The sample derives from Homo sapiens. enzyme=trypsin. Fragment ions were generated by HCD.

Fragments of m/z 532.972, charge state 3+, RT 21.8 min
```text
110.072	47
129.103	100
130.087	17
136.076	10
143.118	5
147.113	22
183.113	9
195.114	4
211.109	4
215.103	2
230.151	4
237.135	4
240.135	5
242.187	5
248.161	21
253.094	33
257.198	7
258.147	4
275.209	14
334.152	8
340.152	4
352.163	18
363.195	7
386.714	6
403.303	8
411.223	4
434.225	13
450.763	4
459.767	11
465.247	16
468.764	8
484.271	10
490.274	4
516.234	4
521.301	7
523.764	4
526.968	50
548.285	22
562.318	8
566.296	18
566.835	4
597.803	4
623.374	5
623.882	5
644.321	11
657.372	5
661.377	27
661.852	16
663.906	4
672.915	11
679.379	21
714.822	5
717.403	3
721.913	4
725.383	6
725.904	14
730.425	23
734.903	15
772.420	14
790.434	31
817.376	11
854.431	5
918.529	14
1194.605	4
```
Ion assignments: 129.103 y1-18 | 526.968 precursor-18^3 | 110.072 H immonium | 253.094 b2 | 790.434 y6 | 730.425 y12^2 | 548.285 b5-18 | 147.113 y1 | 679.379 b6 | 566.296 b5 | 352.163 b3 | 130.087 y1-17 | 661.852 b11^2 | 465.247 b4 | 275.209 y2 | 725.904 b12^2 | 772.420 y6-18 | 918.529 y7 | 672.915 y11^2 | 459.767 y7^2 | 334.152 b3-18 | 403.303 y3 | 468.764 b8^2 | 257.198 y2-18 | 386.714 y6-18^2 | 240.135 int KE-18 | 242.187 int LK | 623.374 y10^2 | 1194.605 b10 | 230.151 int KE-28 | 721.913 y12-17^2 | 450.763 y7-18^2 | 663.906 y11-18^2 | 566.835 y9^2 | 516.234 int KEEE | 597.803 b10^2 | 258.147 int KE | 215.103 int DV
Candidate: HDVLTLKEEEKKK
Match confidence: secure, 99%
Matched intensity: 74% | Bond coverage: 11 of 12 | Organism: Homo sapiens | Neutral mass: 1595.894 Da | Order not fixed by the main ion series: none